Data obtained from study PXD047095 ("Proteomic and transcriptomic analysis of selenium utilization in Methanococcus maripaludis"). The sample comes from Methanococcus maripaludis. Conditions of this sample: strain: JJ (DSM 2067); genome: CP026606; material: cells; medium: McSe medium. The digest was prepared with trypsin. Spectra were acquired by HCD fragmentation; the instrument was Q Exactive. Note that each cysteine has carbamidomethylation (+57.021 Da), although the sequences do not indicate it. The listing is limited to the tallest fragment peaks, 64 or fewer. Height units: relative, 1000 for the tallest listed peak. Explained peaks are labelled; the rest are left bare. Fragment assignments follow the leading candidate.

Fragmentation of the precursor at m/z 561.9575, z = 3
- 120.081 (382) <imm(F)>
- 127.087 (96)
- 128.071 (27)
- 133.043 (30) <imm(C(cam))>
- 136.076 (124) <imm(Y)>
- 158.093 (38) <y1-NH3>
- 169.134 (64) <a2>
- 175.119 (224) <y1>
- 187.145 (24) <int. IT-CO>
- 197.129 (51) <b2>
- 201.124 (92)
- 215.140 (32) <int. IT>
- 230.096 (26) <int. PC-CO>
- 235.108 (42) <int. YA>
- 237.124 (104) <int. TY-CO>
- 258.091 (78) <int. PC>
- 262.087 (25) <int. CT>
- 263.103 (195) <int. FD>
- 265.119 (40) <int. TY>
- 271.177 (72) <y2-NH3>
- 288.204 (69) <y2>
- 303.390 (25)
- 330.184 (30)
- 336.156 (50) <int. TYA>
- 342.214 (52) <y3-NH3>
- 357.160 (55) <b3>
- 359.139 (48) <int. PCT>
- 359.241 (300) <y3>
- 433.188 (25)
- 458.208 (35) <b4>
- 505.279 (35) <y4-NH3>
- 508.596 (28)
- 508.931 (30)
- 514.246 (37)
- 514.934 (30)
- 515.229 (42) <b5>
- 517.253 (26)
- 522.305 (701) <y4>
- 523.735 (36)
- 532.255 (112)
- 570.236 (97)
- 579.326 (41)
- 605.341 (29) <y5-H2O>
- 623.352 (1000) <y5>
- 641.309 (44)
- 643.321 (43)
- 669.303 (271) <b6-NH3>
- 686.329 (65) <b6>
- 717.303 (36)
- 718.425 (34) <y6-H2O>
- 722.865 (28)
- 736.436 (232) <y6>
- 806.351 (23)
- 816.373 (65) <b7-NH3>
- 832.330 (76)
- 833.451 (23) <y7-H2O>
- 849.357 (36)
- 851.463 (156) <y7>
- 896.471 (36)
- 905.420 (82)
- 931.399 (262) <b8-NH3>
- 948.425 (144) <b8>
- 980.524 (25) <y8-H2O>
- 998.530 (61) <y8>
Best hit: VPCTGK[+43.0058]FDITYALR - 90%
Formula: C75H118N20O22S
Theoretical neutral mass: 1682.8450 Da
Organism: Methanococcus maripaludis
Order not fixed by the main ion series: V1-P2